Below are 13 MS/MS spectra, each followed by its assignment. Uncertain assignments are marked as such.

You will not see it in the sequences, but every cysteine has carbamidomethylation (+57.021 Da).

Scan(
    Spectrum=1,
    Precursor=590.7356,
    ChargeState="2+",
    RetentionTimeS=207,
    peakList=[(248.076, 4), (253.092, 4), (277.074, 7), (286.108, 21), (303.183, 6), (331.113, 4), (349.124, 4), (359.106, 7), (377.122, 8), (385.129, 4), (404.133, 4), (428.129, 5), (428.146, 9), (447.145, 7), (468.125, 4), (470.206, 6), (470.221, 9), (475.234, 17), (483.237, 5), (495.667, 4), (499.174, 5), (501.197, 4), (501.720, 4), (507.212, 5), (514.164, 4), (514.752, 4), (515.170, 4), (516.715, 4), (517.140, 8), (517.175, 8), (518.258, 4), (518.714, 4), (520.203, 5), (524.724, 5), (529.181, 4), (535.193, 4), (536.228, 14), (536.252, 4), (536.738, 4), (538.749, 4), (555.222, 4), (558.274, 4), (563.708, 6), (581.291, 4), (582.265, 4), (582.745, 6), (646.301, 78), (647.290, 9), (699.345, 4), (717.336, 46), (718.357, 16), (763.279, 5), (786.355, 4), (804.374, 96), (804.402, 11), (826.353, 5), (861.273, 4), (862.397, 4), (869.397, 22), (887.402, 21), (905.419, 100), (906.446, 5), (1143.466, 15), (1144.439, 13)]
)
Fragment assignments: 248.076 (a2); 303.183 (y2); 349.124 (a3); 359.106 (b3-H2O); 377.122 (b3); 475.234 (y4); 517.175 (b5-H2O); 524.724 (y10-NH3++); 535.193 (b5); 646.301 (y6); 717.336 (y7); 763.279 (b8); 786.355 (y8-H2O); 804.374 (y8); 861.273 (b9-NH3); 887.402 (y9-H2O); 905.419 (y9)
Candidate sequences:
- DCTSAGNGDQR	secure, 99%
Calculated monoisotopic mass: 1179.4575 Da

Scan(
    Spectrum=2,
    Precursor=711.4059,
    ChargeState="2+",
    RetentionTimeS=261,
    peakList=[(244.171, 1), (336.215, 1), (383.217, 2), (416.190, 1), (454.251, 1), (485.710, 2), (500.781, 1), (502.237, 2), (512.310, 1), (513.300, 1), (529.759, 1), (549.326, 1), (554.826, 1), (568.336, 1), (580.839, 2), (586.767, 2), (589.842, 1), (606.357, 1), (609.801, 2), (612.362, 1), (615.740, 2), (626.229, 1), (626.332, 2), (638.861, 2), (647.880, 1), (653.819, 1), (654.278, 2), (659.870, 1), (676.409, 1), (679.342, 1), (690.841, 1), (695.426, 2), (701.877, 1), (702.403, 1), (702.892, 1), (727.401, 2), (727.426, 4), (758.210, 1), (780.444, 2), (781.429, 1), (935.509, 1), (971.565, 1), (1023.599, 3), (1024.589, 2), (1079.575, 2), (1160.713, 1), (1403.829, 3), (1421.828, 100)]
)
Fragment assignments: 638.861 (y12-NH3++); 695.426 (b7); 702.403 (precursor-H2O++); 702.892 (precursor-NH3++); 727.401 (y6); 1023.599 (y9)
Candidate sequences:
- KAAQPAKPKEEPK	uncertain, 60%

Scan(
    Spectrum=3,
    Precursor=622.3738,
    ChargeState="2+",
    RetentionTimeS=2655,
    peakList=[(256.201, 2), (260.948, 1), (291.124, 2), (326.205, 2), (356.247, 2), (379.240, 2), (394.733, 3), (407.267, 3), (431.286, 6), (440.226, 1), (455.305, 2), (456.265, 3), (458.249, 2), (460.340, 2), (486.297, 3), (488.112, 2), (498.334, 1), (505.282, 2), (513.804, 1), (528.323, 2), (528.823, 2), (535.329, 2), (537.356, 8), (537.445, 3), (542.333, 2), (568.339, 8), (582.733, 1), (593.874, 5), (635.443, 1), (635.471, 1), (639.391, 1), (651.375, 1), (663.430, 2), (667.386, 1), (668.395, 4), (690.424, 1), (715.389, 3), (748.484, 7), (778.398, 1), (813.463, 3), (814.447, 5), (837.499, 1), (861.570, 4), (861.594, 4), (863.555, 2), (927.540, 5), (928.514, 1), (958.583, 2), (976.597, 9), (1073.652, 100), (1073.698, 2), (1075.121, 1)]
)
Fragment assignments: 407.267 (y3); 431.286 (y7++); 455.305 (int INKV); 528.323 (y9-H2O++); 528.823 (y9-NH3++); 593.874 (y10++); 667.386 (int PDINKV); 748.484 (y6); 837.499 (b8); 861.570 (y7); 958.583 (y8-H2O); 976.597 (y8); 1073.652 (y9)
Candidate sequences:
- GIPDINKVFIK	secure, 99%
Calculated monoisotopic mass: 1242.7336 Da

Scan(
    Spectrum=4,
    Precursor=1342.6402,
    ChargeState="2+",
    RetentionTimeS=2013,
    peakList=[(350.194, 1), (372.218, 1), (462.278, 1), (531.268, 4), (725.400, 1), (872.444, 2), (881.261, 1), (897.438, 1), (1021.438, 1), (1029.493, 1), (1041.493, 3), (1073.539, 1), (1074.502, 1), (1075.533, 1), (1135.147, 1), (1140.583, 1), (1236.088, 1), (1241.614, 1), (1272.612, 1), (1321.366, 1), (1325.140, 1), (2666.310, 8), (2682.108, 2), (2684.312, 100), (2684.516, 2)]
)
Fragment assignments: 462.278 (y4); 531.268 (b5); 872.444 (b8); 897.438 (y9); 1041.493 (y11); 1241.614 (y13); 2684.312 (precursor)
Candidate sequences:
- ITAMNNNISNPTTATVGSSSSSSISSR	uncertain, 60%

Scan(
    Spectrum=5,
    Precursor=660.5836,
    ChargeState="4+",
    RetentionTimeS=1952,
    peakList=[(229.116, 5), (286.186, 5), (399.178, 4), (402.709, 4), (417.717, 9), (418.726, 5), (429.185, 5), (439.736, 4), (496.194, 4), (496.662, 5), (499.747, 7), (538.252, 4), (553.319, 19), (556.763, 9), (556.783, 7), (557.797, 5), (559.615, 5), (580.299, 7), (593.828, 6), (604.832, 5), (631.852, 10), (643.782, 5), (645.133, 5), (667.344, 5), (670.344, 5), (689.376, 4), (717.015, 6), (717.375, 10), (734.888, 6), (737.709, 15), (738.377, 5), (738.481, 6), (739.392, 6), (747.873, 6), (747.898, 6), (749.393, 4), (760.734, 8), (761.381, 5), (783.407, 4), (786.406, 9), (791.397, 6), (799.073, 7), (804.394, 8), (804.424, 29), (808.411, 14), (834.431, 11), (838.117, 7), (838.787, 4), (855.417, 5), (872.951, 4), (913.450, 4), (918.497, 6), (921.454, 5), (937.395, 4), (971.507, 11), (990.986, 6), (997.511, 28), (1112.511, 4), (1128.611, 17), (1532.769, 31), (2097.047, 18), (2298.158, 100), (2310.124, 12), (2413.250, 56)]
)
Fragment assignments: 229.116 (b2); 417.717 (y7++); 439.736 (b8-NH3++); 553.319 (y4); 556.763 (y9++); 737.709 (y19+++); 747.873 (y13++); 791.397 (y14++); 804.394 (y21+++); 834.431 (y7); 921.454 (y16++); 990.986 (y17-NH3++); 1112.511 (y9); 2097.047 (y18); 2298.158 (y20)
Candidate sequences:
- EVISNVRPYSPATIDYGSHSKYR	probable, 90%
Calculated monoisotopic mass: 2638.3140 Da

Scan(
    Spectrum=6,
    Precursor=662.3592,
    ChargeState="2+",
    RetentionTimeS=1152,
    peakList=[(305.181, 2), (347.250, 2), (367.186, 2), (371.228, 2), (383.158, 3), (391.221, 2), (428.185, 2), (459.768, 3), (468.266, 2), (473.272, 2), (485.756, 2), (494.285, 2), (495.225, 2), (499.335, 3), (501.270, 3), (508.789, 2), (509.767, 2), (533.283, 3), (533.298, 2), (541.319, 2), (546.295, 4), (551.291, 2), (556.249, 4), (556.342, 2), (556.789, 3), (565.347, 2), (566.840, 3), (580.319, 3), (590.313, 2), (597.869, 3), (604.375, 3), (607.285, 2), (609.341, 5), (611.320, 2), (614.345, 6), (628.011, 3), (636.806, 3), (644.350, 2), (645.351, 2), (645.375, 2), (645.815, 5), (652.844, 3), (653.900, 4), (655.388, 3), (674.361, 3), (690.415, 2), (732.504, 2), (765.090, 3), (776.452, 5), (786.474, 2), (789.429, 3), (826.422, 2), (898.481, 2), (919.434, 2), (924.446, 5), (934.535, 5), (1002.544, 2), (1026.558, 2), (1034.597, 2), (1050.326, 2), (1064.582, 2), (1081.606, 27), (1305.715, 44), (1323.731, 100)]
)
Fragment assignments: 604.375 (y5); 934.535 (y8); 1064.582 (y9-NH3); 1081.606 (y9)
Candidate sequences:
- EIFSDKEKLSK	probable, 90%
Calculated monoisotopic mass: 1322.7082 Da

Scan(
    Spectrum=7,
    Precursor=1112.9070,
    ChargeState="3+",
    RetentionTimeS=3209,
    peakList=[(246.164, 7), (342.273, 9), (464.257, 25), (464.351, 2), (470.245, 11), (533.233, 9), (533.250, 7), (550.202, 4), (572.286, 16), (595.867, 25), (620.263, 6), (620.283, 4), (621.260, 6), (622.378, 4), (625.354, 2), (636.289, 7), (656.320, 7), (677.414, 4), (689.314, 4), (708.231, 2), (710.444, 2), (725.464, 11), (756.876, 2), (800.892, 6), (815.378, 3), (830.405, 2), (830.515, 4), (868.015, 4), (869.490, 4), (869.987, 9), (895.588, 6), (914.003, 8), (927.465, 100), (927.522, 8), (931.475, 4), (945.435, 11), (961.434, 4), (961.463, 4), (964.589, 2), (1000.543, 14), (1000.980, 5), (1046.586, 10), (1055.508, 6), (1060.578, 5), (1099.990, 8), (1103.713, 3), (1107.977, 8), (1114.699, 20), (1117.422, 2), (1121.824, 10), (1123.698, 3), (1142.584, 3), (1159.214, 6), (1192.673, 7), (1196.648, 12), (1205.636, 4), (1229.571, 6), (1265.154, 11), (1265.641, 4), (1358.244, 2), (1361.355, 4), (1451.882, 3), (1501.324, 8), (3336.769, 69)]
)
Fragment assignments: 533.233 (y5); 620.263 (y6); 756.876 (y15++); 830.405 (y8); 927.465 (y9); 1000.980 (y19++); 1055.508 (y10); 1099.990 (y21-NH3++); 1229.571 (y12)
Candidate sequences:
- ILIPNASVLSLSQLQCSPVSSSQPPLSGDDAR	probable, 90%
Calculated monoisotopic mass: 3335.7031 Da

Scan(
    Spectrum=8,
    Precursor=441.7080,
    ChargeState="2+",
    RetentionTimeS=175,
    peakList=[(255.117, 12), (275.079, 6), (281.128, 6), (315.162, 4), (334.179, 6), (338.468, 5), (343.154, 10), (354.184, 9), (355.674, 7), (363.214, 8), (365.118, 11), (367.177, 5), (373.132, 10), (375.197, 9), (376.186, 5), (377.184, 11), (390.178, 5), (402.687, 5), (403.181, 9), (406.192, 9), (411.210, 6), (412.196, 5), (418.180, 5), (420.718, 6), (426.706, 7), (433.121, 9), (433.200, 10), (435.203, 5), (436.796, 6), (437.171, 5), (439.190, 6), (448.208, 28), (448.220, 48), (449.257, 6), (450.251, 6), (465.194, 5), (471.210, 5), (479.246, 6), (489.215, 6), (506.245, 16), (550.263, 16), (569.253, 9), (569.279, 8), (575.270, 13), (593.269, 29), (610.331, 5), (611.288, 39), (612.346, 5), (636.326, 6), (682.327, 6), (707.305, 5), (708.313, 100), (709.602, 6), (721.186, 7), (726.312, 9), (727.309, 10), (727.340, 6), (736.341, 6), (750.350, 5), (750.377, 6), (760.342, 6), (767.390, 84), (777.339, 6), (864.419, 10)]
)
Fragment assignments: 255.117 (b2-NH3); 375.197 (y6-H2O++); 377.184 (y3); 418.180 (b3-NH3); 433.200 (precursor-NH3++); 435.203 (b3); 437.171 (int YASD); 448.220 (y4); 489.215 (b4-NH3); 506.245 (b4); 575.270 (b5-H2O); 593.269 (b5); 611.288 (y5); 708.313 (b6); 750.350 (y6-NH3); 767.390 (y6)
Candidate sequences:
- DRYASDR	secure, 98%
Calculated monoisotopic mass: 881.3991 Da

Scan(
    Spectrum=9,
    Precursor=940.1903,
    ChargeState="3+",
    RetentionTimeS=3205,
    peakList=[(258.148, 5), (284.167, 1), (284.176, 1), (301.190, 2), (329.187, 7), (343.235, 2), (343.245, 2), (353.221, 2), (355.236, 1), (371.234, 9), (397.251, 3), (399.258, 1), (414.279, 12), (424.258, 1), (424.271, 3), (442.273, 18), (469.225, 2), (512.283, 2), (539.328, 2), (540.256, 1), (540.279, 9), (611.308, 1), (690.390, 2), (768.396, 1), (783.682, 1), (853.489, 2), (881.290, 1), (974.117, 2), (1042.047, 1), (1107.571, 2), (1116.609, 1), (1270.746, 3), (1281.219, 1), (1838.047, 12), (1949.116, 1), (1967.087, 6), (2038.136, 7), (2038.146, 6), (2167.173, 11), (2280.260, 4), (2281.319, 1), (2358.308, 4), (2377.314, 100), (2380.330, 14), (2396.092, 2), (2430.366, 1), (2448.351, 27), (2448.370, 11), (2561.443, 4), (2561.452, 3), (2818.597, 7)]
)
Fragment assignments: 258.148 (b3); 329.187 (int ISQ); 343.235 (a4); 353.221 (b4-H2O); 355.236 (int GLLA); 371.234 (b4); 414.279 (a5); 424.258 (b5-H2O); 442.273 (b5); 539.328 (b6); 690.390 (y6); 1270.746 (y11); 1281.219 (y23++); 1838.047 (y16); 1967.087 (y17); 2038.136 (y18); 2167.173 (y19); 2280.260 (y20); 2377.314 (y21); 2430.366 (y22-H2O); 2448.351 (y22); 2561.443 (y23)
Candidate sequences:
- SGLLAPIEAEPELEVPKELISQSQLK	probable, 90%
Calculated monoisotopic mass: 2817.5375 Da

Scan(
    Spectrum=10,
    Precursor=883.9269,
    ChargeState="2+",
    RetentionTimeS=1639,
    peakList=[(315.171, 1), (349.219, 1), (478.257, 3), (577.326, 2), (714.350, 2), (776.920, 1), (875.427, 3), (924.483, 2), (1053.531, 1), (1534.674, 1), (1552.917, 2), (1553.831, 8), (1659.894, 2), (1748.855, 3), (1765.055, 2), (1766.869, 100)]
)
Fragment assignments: 315.171 (b3); 349.219 (y3); 478.257 (y4); 577.326 (y5); 714.350 (b7); 875.427 (precursor-NH3++); 924.483 (y8); 1053.531 (y9); 1766.869 (precursor)
Candidate sequences:
- AKDEQAAEEFAVETTK	probable, 90%
Calculated monoisotopic mass: 1765.8370 Da

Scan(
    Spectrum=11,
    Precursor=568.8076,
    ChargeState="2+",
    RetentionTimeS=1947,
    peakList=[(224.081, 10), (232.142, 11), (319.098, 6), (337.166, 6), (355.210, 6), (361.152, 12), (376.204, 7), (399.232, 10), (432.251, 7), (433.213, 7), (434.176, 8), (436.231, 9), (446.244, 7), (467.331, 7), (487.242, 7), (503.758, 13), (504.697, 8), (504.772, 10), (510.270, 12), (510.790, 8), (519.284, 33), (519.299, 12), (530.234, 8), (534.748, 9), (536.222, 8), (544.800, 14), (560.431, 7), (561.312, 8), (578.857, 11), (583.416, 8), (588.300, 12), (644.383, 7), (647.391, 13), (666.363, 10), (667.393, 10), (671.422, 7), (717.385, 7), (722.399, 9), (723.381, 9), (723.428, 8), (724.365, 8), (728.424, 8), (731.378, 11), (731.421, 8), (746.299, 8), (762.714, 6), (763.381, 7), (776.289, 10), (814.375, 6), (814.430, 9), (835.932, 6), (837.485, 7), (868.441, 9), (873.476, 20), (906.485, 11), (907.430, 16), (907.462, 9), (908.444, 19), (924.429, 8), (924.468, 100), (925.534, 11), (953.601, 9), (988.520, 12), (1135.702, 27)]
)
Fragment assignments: 232.142 (y2); 432.251 (y4); 510.270 (y10-H2O++); 519.284 (y5); 666.363 (y6); 723.381 (y7); 907.430 (y9-NH3); 924.468 (y9)
Candidate sequences:
- VLSNGFSSLGR	secure, 99%
Calculated monoisotopic mass: 1135.5986 Da

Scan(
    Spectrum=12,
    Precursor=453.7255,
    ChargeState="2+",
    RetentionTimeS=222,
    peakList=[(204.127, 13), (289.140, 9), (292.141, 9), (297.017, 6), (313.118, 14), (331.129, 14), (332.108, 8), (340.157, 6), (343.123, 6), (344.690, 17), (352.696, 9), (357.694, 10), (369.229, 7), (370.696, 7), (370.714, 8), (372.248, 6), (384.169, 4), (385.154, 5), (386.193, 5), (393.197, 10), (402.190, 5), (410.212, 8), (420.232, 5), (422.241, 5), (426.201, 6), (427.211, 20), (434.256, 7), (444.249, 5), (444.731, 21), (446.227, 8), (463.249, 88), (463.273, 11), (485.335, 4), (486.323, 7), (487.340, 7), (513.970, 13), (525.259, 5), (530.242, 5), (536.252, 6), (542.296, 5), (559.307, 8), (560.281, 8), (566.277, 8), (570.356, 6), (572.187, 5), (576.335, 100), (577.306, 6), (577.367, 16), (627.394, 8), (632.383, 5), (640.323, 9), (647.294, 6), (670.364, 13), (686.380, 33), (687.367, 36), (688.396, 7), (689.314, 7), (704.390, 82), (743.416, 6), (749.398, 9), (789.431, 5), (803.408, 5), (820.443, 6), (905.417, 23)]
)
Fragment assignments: 313.118 (b3-H2O); 331.129 (b3); 352.696 (y5++); 410.212 (y6++); 426.201 (b4-H2O); 444.731 (precursor-H2O++); 446.227 (y3-NH3); 463.249 (y3); 559.307 (y4-NH3); 576.335 (y4); 687.367 (y5-NH3); 704.390 (y5)
Candidate sequences:
- SDQICKR	probable, 95%
Calculated monoisotopic mass: 905.4389 Da

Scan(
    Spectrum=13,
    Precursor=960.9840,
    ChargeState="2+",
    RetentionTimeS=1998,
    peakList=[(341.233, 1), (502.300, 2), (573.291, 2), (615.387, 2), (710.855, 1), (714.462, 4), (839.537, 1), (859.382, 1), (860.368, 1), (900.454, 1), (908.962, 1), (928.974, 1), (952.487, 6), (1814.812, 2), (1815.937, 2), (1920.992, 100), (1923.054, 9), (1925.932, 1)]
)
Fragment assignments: 502.300 (y4); 573.291 (b5); 615.387 (y5); 714.462 (y6); 859.382 (b8); 952.487 (precursor-NH3++); 1920.992 (precursor)
Candidate sequences:
- NKVCAGNDNSFVILNQK	probable, 90%
Calculated monoisotopic mass: 1919.9523 Da

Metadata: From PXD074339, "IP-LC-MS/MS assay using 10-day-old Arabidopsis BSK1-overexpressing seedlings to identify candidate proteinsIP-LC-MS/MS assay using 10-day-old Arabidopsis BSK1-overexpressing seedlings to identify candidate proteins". The analysed material came from Arabidopsis thaliana. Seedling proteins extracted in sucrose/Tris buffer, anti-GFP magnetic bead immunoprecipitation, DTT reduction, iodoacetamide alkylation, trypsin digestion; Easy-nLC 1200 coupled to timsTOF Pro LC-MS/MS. Proteolysis was carried out with trypsin. The measurements used timsTOF Pro as the mass spectrometer and CID for fragmentation.